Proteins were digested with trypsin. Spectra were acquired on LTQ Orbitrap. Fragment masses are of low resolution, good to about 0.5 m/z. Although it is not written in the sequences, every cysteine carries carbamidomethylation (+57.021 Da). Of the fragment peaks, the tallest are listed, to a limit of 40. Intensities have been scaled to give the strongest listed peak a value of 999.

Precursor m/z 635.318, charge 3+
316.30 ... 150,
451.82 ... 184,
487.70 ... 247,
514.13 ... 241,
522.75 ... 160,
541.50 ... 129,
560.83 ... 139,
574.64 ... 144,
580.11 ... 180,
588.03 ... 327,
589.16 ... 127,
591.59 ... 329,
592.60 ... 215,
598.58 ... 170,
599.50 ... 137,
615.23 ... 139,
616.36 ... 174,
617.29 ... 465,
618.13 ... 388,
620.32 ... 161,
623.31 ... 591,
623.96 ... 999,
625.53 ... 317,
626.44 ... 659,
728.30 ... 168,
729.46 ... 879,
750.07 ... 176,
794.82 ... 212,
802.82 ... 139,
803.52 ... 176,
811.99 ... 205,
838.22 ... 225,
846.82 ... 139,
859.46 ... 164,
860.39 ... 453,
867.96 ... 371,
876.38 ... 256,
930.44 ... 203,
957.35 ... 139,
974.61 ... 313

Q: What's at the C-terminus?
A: It is lysine (K).

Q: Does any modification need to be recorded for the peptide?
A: Yes, it is modified: a heavy SILAC label on K2 and a heavy SILAC label on K15.

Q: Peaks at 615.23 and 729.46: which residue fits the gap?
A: Peak-to-peak difference 114.23; matches asparagine (N), residue mass 114.04.

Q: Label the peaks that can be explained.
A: y6 (729.46) | y10²⁺ (626.44) | y7 (860.39) | y8 (974.61) | b14²⁺ (876.38) | y8²⁺ (487.70) | b13²⁺ (794.82) | y13²⁺ (811.99) | b7 (930.44) | b8²⁺ (522.75) | y2 (316.30) | y5 (615.23)

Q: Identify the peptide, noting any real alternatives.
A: FK[Label:13C(6)]LEENYNMNDALYK[Label:13C(6)] - firm

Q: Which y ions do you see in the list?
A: y2, y5, y6, y7, y8, y10 and y13.

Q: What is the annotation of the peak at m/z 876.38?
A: m/z 876.38 is assigned as b14²⁺, that is, the first 14 residues (FKLEENYNMNDALY), charge 2+.

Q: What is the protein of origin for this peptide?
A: Serpin B6 (Serpinb6, Q60854), residues 276 to 290; the same sequence is also encoded elsewhere (other genes: 1).

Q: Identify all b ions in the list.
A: b7, b8, b13 and b14.